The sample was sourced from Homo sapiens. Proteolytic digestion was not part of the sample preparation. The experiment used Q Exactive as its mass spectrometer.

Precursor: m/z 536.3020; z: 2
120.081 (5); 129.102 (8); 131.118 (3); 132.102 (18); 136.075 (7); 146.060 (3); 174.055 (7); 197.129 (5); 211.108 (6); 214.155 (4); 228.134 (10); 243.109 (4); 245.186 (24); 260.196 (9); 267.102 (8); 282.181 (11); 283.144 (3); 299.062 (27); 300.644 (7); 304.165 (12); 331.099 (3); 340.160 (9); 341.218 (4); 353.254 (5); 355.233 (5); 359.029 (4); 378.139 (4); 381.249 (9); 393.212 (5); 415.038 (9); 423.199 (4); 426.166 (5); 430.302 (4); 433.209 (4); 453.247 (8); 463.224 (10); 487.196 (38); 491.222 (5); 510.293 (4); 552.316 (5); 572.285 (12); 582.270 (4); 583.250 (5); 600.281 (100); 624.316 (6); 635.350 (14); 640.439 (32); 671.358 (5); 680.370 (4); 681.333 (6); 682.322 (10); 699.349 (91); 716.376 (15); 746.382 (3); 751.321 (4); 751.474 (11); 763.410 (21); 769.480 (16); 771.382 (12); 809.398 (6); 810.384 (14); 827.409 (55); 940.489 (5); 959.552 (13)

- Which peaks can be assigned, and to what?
  * 600.281 = b_5
* 699.349 = b_6
* 827.409 = b_7
* 487.196 = b_4
* 245.186 = y_2
* 763.410 = b_7-CH4SO
* 132.102 = y_1
* 635.350 = b_6-CH4SO
* 810.384 = b_7-NH3
* 572.285 = a_5
* 228.134 = internal VQ
* 682.322 = b_6-NH3
* 340.160 = internal PNQ
* 453.247 = internal PNQI
* 681.333 = b_6-H2O
* 809.398 = b_7-H2O
* 671.358 = a_6
* 355.233 = y_3-H2O
* 552.316 = internal PNQIV
* 583.250 = b_5-NH3
* 940.489 = b_8
* 582.270 = b_5-H2O
* 341.218 = internal QIV
* 423.199 = b_4-CH4SO
* 680.370 = internal PNQIVQ
* 243.109 = internal NQ

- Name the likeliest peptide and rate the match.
  1. M[Oxidation]PNQIVQIL - 99%